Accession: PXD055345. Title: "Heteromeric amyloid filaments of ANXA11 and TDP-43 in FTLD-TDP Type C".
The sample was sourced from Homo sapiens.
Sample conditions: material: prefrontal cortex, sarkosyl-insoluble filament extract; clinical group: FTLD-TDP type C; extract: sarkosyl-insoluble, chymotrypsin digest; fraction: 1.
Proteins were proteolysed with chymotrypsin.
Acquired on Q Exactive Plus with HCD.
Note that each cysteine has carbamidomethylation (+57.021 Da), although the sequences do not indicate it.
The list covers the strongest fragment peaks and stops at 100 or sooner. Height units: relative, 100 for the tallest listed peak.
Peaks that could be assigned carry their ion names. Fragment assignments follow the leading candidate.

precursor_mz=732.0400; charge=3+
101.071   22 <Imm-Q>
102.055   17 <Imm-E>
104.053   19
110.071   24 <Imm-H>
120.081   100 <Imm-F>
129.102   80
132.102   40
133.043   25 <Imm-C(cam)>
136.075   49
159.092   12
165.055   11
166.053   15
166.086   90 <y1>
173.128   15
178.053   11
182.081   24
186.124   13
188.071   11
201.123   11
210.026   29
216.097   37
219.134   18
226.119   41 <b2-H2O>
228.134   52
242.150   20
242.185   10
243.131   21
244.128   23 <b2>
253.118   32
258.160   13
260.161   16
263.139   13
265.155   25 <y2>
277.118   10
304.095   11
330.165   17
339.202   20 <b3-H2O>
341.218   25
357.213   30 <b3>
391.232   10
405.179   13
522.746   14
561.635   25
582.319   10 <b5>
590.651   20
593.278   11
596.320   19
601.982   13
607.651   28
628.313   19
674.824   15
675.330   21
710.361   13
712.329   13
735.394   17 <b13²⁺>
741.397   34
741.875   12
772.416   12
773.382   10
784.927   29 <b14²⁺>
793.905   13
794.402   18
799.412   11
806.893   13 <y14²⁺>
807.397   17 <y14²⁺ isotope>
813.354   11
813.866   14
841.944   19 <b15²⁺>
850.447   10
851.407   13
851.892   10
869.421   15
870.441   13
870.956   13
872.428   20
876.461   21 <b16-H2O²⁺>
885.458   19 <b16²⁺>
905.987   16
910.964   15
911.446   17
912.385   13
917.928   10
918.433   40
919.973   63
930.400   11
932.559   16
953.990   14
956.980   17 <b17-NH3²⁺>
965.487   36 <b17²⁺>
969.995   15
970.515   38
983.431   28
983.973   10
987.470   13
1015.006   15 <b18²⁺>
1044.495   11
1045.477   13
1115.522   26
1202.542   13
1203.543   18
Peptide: DKLPQPPSHREAIVNSCVF
Confidence: very high, 99%
Monoisotopic mass: 2193.1001 Da
Precursor mass error: -0.9 ppm
Share of listed intensity explained: 30%
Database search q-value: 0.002
Source protein: Cytoplasmic dynein 1 heavy chain 1 (DYNC1H1, Q14204)
Species: Homo sapiens
Order not fixed by the main ion series: D1-K2, P4-Q5, P6-I13